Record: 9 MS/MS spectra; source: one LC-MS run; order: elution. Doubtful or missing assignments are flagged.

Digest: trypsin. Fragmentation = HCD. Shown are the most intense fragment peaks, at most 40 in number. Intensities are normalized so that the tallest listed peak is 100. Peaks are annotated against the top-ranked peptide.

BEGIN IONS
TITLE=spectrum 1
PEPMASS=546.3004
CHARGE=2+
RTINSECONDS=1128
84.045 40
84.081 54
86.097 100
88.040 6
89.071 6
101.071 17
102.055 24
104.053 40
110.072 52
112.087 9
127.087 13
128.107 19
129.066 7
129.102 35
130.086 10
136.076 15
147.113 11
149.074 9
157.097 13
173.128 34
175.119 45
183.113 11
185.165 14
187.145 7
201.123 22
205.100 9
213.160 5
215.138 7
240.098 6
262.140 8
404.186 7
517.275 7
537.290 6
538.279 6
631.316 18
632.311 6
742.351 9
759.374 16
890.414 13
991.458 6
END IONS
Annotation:
147.113 → y1
262.140 → y2
201.123 → b2
129.102 → y1-H2O
130.086 → y1-NH3
183.113 → b2-H2O
173.128 → a2
537.290 → p-H2O²⁺
84.081 → immonium K-NH3
86.097 → immonium L/I
88.040 → immonium D
Best hit: ISSATSAIVDK
How sure: 0.90
Modified residues: none
Probable co-eluting peptide: VTMQNLNDR/2 at m/z 545.77, with y1 175.119, y3 404.186, y4 517.275, y5 631.316, y6 759.374, y7 890.414, y8 991.458

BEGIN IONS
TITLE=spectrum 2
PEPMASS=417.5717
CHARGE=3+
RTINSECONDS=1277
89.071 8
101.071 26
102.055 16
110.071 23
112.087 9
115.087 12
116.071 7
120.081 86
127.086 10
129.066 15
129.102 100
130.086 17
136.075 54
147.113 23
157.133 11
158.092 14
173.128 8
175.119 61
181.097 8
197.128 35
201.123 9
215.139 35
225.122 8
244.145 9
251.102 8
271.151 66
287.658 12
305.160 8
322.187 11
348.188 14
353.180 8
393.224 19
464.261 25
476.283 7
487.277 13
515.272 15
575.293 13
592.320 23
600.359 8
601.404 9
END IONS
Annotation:
147.113 → y1
348.188 → y3
476.283 → y4
271.151 → b2
515.272 → b4
129.102 → y1-H2O
130.086 → y1-NH3
487.277 → a4
112.087 → immonium R-NH3
120.081 → immonium F
Best hit: RNPFLFKSNK
How sure: 0.99
Modified residues: none

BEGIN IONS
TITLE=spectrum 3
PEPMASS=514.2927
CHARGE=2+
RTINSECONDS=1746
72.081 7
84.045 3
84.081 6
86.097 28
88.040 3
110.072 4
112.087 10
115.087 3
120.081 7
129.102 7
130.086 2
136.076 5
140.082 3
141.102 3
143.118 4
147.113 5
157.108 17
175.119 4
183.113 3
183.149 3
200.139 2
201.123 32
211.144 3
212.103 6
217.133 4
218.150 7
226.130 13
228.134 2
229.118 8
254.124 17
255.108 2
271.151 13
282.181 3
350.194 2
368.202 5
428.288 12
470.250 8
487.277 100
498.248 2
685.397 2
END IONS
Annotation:
147.113 → y1
218.150 → y2
428.288 → y4
229.118 → b2
129.102 → y1-H2O
130.086 → y1-NH3
200.139 → y2-H2O
88.040 → a1
201.123 → a2
282.181 → int. PIA
72.081 → immonium V
84.081 → immonium K-NH3
86.097 → immonium L/I
Best hit: DLANSVPIAK
How sure: 0.70
Close rivals: DLANSVPLAK (prob. 0.20)
I/L variants: identical fragment masses.

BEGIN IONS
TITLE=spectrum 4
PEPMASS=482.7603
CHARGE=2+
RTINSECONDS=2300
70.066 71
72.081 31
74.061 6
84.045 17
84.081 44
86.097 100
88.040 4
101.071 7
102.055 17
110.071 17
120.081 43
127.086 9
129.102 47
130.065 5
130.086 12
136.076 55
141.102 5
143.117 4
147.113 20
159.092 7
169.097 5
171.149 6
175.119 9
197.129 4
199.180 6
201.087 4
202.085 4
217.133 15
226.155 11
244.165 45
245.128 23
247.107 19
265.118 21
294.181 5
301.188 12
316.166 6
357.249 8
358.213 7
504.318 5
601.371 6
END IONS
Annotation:
147.113 → y1
244.165 → y2
357.249 → y3
504.318 → y4
601.371 → y5
301.188 → y5²⁺
129.102 → y1-H2O
130.086 → y1-NH3
226.155 → y2-H2O
102.055 → a1
265.118 → a2
141.102 → int. AP-CO
169.097 → int. AP
217.133 → int. PF-CO
245.128 → int. PF
316.166 → int. APF
358.213 → int. PFL
70.066 → immonium P
84.045 → immonium E-H2O
84.081 → immonium K-NH3
86.097 → immonium L/I
120.081 → immonium F
136.076 → immonium Y
Best hit: EYAPFLPK
How sure: 0.99
Modified residues: none

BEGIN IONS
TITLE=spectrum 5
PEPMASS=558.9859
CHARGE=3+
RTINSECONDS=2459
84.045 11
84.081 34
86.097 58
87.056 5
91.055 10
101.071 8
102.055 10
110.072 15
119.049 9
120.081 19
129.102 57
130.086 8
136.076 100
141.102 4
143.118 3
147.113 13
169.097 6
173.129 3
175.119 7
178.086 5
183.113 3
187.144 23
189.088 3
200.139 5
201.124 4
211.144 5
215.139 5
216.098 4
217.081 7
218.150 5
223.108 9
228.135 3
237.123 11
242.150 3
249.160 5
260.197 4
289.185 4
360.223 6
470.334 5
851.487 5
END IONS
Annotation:
147.113 → y1
218.150 → y2
289.185 → y3
360.223 → y4
129.102 → y1-H2O
130.086 → y1-NH3
200.139 → y2-H2O
201.124 → y2-NH3
223.108 → a2
141.102 → int. PA-CO
169.097 → int. PA
187.144 → int. LT-CO
189.088 → int. SE-CO
215.139 → int. LT
216.098 → int. TN
217.081 → int. SE
228.135 → int. NL
242.150 → int. VAA
84.045 → immonium E-H2O
84.081 → immonium K-NH3
86.097 → immonium L/I
87.056 → immonium N
102.055 → immonium E
136.076 → immonium Y
Best hit: YSEVKPALTNLVAAAK
How sure: 0.90
Modified residues: none

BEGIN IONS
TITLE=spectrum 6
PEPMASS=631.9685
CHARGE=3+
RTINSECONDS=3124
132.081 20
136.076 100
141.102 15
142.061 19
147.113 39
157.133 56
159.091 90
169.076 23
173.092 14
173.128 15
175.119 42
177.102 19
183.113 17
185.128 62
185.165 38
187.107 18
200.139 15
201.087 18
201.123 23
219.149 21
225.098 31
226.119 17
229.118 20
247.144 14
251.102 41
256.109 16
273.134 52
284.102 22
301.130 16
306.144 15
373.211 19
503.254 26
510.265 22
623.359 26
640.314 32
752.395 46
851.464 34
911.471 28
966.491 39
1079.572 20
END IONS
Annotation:
147.113 → y1
503.254 → y5
640.314 → y6
911.471 → y9
301.130 → b2
187.107 → y2-NH3
284.102 → b2-NH3
273.134 → a2
306.144 → int. TGF
136.076 → immonium Y
159.091 → immonium W
Best hit: NWDYTGFVSAIHNGQGK
How sure: 0.90
Modified residues: none
Probable co-eluting peptide: LALDVEIATYR/2 at m/z 632.35, with y1 175.119, b2 185.128, y4 510.265, y6 752.395, y7 851.464, y8 966.491, y9 1079.572

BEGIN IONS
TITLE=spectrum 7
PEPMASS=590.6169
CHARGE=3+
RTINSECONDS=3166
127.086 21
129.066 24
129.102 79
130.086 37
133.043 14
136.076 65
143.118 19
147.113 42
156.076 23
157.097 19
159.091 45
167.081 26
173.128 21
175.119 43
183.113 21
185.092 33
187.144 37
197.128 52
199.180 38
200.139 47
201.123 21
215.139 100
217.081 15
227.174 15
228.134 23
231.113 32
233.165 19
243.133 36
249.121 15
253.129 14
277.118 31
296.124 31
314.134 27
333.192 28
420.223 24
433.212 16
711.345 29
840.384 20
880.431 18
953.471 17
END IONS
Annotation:
147.113 → y1
333.192 → y2
420.223 → y3
880.431 → y7
243.133 → b2
129.102 → y1-H2O
130.086 → y1-NH3
215.139 → a2
133.043 → immonium C(cam)
159.091 → immonium W
Best hit: EIILNC(cam)M(ox)AQNFSWK
How sure: 0.90
Modified residues: carbamidomethylation on C6 and oxidation on M7

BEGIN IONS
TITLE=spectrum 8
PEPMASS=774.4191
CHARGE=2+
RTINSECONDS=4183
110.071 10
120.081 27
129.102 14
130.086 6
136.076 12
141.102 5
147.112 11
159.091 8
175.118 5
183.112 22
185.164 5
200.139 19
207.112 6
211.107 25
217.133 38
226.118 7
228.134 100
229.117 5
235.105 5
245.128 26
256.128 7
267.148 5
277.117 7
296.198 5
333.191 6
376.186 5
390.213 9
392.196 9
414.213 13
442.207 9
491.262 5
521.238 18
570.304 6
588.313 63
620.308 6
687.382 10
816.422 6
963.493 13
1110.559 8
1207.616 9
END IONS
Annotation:
147.112 → y1
333.191 → y2
390.213 → y3
491.262 → y4
588.313 → y5
687.382 → y6
816.422 → y7
963.493 → y8
1110.559 → y9
1207.616 → y10
228.134 → b2
129.102 → y1-H2O
130.086 → y1-NH3
570.304 → y5-H2O
211.107 → b2-NH3
200.139 → a2
217.133 → int. PF-CO
229.117 → int. EV
245.128 → int. PF
256.128 → int. PTG
277.117 → int. FE
376.186 → int. FEV
392.196 → int. PFF
442.207 → int. PTGW
521.238 → int. PFFE
620.308 → int. PFFEV
120.081 → immonium F
159.091 → immonium W
Best hit: LNLPFFEVPTGWK
How sure: 0.99
Modified residues: none

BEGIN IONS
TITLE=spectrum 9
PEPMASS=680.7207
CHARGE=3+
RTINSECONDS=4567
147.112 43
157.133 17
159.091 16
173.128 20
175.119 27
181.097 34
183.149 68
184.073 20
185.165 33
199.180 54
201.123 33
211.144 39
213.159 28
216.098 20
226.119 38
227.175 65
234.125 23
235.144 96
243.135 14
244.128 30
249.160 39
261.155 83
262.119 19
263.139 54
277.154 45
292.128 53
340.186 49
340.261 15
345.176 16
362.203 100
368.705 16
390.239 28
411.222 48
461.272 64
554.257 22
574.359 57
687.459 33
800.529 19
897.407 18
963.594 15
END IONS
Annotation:
147.112 → y1
261.155 → y2
362.203 → y3
461.272 → y4
574.359 → y5
800.529 → y7
963.594 → y8
263.139 → b2
554.257 → b4
244.128 → y2-NH3
345.176 → y3-NH3
235.144 → a2
340.186 → int. PIE
340.261 → int. LLL
390.239 → int. LYL
411.222 → int. PIEA
Best hit: YVYQPIEALYLLLVTNK
How sure: 0.99
Modified residues: none